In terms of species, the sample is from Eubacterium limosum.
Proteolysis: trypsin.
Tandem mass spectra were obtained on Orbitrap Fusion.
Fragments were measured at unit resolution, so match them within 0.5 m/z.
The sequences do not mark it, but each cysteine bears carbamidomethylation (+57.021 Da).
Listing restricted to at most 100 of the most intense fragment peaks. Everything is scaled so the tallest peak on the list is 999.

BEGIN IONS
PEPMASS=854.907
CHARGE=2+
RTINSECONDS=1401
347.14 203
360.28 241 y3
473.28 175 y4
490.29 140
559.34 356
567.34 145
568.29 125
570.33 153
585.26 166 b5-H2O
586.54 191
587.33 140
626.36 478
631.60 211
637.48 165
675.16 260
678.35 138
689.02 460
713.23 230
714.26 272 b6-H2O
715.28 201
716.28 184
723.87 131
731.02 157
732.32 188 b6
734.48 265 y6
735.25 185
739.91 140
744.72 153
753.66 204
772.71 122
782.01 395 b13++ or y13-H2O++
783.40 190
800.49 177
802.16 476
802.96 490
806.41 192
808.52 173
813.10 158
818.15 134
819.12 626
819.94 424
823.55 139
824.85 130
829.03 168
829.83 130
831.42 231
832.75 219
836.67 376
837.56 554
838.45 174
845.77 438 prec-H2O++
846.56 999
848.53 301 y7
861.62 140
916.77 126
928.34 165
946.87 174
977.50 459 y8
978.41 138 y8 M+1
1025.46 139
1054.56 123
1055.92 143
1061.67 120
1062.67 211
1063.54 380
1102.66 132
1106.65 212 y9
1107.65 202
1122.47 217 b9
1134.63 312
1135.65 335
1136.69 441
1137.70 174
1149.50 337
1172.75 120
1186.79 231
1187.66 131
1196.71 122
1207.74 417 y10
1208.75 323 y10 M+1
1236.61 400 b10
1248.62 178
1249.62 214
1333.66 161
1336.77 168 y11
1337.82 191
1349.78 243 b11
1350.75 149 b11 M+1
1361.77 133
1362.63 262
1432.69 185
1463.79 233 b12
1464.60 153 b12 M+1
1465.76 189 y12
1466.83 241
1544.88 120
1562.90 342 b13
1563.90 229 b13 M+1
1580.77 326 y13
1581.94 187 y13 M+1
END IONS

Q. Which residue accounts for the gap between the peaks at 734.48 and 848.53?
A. With a residue mass of 114.04, asparagine (N) matches the gap of 114.05.

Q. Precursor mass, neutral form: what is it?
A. Neutral mass: 1707.799 Da; formula: (m/z − 1.00728) × 2.

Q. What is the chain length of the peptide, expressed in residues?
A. 14 residues long.

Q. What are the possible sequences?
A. KDEETEENFNINVK
Estimated confidence: 99%

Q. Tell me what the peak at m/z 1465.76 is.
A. For m/z 1465.76, the assignment is y12: the last 12 residues (EETEENFNINVK), charge 1+.

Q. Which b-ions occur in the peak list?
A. b6, b9, b10, b11, b12 and b13.